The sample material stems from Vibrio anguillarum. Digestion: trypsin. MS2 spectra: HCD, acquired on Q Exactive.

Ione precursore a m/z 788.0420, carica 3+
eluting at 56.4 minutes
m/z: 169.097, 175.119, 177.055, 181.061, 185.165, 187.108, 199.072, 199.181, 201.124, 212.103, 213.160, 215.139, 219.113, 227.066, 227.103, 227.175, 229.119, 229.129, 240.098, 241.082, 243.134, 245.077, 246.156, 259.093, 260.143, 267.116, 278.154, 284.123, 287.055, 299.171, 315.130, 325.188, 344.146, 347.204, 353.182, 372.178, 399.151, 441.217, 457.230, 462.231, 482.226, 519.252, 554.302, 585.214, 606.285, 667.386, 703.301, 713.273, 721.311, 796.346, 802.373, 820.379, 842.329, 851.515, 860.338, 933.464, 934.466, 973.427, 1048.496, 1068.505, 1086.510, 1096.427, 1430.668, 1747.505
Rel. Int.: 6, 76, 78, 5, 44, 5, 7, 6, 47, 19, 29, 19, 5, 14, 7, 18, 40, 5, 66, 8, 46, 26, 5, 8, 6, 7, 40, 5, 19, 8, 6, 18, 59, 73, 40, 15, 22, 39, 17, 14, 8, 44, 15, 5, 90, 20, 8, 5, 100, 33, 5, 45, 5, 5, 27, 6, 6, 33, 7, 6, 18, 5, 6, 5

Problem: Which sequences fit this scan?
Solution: APEGDGEGFLIVEDLVDSGDTAR
Certainty: very high

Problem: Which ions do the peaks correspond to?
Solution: 175.12 [y1]; 246.16 [y2]; 347.20 [y3]; 462.23 [y4]; 519.25 [y5]; 606.29 [y6]; 721.31 [y7]; 820.38 [y8]; 933.46 [y9]; 1048.50 [y10]; 169.10 [b2]; 713.27 [b8]; 860.34 [b9]; 973.43 [b10]; 1086.51 [b11]; 229.13 [y2-17]; 703.30 [y7-18]; 802.37 [y8-18]; 842.33 [b9-18]; 1068.51 [b11-18]; 284.12 [int. PEG]; 344.15 [int. VED]; 399.15 [int. PEGD]; 457.23 [int. IVED]; 585.21 [int. PEGDGE]; 934.47 [y9 iso1]

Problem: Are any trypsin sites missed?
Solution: No site was missed.

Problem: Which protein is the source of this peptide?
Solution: Xanthine-guanine phosphoribosyltransferase (tet(34), A0ABD4QSQ2), residues 76 to 98.

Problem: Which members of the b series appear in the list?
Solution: b2, b8, b9, b10 and b11.

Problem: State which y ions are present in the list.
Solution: y1, y2, y3, y4, y5, y6, y7, y8, y9 and y10.